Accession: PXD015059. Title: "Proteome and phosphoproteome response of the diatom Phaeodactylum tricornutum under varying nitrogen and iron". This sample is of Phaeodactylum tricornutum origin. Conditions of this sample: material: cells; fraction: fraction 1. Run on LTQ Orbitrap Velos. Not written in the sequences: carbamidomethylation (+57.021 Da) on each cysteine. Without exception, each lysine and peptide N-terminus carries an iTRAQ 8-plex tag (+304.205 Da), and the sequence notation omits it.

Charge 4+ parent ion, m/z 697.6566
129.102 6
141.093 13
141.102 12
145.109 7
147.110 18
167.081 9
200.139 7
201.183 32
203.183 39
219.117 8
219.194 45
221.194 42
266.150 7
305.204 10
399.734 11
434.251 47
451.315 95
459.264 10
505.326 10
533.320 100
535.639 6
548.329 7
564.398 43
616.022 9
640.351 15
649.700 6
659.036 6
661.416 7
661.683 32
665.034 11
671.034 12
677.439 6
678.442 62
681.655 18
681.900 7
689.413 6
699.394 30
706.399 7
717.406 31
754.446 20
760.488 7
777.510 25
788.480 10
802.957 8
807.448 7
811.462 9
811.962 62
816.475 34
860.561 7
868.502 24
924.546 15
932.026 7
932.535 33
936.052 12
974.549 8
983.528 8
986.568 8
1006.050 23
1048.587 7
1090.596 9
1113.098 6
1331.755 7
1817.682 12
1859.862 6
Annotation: 434.251 -> b1 | 451.315 -> y1 | 505.326 -> a2 | 533.320 -> b2 | 548.329 -> int. KD | 564.398 -> y2 | 661.416 -> y3-NH3 | 678.442 -> y3 | 681.655 -> parent-CH4SO++++ | 681.900 -> parent-CH4SO++++ M+1 | 689.413 -> a4 | 699.394 -> b4-H2O | 706.399 -> int. GTKD | 717.406 -> b4 | 754.446 -> b9++ | 760.488 -> y4-NH3 | 777.510 -> y4 | 788.480 -> a5 | 802.957 -> b10-H2O++ | 811.962 -> b10++ | 816.475 -> b5 | 868.502 -> b11++ | 924.546 -> y5 | 932.535 -> b12++ | 936.052 -> y11++ | 974.549 -> b7 | 986.568 -> y12++ | 1006.050 -> b13++
Putative peptide: EVPSVTGTKDLQM[+15.9949]VNIK (0.99)
Modified residues: oxidation on M13 | Elemental formula: C101[13C]21H211N30[15N]3O37S | Monoisotopic mass: 2786.5980 Da | Error: -0.3 ppm | Backbone bonds with an ion: 14 of 16 | Observed mass: 2786.597 Da | Stretches of unproven order: P3-S4, T8-K9